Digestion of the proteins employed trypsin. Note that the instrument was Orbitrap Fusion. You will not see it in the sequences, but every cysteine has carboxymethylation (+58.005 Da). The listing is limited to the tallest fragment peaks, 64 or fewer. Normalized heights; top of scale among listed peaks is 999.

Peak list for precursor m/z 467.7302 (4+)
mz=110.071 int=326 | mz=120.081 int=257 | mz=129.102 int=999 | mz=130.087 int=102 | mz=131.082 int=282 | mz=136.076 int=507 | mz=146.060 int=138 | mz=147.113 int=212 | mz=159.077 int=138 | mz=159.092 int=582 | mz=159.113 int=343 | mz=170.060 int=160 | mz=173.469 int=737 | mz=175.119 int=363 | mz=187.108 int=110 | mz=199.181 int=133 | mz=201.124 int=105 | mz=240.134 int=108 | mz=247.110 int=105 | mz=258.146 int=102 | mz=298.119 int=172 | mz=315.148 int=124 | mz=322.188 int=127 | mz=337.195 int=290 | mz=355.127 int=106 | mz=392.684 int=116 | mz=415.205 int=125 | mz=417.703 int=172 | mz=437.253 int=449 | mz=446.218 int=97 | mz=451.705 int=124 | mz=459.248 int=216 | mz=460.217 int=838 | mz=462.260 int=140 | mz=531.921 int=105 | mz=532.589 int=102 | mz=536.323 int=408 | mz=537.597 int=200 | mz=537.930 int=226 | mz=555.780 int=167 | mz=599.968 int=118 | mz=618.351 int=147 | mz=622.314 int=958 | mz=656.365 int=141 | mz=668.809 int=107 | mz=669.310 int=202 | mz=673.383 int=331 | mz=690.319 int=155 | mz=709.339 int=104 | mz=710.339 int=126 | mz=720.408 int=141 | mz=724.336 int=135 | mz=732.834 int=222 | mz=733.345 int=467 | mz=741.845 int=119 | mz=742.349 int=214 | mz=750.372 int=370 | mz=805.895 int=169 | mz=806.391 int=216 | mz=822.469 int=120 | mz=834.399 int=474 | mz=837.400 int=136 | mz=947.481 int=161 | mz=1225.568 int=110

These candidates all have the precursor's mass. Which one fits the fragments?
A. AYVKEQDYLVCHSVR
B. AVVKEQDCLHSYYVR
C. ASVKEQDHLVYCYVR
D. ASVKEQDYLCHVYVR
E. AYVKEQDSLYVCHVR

Option: D; peptide: ASVKEQDYLCHVYVR. Matched ions (b and y): 4 for A, 2 for B, 9 for C, 15 for D and 4 for E.

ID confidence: 0.99
Matched peaks: [(110.071, "Imm-H"), (131.082, "a2"), (136.076, "Imm-Y"), (159.077, "b2"), (175.119, "y1"), (240.134, "b3-H2O"), (258.146, "b3"), (337.195, "y5 2+"), (417.703, "y6 2+"), (437.253, "y3"), (536.323, "y4"), (537.597, "y12 3+"), (537.930, "y12 3+ isotope"), (555.780, "y8 2+"), (656.365, "y5-NH3"), (668.809, "y10-NH3 2+"), (673.383, "y5"), (732.834, "y11-H2O 2+"), (741.845, "y11 2+"), (805.895, "y12 2+"), (806.391, "y12 2+ isotope"), (834.399, "y6"), (947.481, "y7"), (1225.568, "y9")]